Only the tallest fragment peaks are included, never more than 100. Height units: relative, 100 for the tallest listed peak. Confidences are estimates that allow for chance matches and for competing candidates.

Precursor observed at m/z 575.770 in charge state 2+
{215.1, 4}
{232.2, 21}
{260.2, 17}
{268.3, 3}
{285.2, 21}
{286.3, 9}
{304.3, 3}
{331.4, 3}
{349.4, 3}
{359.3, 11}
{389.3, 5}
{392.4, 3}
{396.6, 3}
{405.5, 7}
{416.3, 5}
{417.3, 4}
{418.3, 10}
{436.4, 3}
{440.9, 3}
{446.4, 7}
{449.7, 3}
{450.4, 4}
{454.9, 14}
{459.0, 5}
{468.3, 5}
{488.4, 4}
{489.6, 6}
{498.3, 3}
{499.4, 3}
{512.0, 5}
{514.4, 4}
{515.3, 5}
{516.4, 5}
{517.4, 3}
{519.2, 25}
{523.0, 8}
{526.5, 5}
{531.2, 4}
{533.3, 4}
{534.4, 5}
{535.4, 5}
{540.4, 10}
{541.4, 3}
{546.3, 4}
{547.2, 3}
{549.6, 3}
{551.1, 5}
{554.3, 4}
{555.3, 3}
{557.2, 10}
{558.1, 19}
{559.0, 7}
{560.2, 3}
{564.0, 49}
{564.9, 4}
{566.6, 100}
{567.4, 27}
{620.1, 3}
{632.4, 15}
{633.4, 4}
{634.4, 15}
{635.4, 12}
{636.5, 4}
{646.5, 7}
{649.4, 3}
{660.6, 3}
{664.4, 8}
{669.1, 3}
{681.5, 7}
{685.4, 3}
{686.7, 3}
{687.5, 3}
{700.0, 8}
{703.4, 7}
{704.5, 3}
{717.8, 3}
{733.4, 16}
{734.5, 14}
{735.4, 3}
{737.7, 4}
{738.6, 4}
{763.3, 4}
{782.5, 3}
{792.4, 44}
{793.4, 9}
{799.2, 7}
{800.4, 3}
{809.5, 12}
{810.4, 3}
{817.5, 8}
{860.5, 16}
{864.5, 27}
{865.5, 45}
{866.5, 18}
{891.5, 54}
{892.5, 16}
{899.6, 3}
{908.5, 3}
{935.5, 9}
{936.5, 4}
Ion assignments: 232.2 a2; 260.2 b2; 304.3 y2; 331.4 a3; 359.3 b3; 418.3 y3; 519.2 b4 or y4; 566.6 parent-H2O 2+; 632.4 y5 or b5; 733.4 b6; 792.4 y6; 793.4 y6 isotope; 891.5 y7; 892.5 y7 isotope
Rank 1: C(cam)VVC(cam)LTNER
Confidence: 98%
Chemical formula: C45H79N15O16S2
Theoretical neutral mass: 1149.5271 Da
Intensity explained: 36%
Cleavages seen: 4 of 8
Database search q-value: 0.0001

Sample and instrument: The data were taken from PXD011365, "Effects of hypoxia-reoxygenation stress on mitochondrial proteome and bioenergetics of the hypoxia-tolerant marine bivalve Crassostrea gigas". The sample material stems from Magallana gigas. Sample conditions: material: gill mitochondria; extract: phosphoprotein-enriched mitochondrial proteins. For digestion, trypsin was used. The fragment scans are low resolution (about ±0.5 m/z).